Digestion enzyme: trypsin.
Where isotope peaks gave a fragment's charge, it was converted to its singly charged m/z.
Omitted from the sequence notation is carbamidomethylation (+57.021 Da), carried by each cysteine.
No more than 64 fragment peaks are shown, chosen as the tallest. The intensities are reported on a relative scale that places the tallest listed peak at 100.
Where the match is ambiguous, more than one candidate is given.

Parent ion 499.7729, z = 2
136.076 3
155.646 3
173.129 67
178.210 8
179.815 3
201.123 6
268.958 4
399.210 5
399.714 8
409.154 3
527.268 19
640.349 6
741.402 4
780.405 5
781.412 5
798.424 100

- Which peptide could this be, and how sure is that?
  SIGTLQSHR (confident)

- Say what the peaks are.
  y7 798.424; a2 173.129; y4 527.268; y7++ 399.714; y5 640.349; b2 201.123; y3 399.210; y7-H2O 780.405; y6 741.402

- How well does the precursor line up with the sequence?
  The mass error is +0.8 ppm, as the calculated m/z is 499.7725.

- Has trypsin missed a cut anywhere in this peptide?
  None.

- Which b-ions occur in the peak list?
  b2.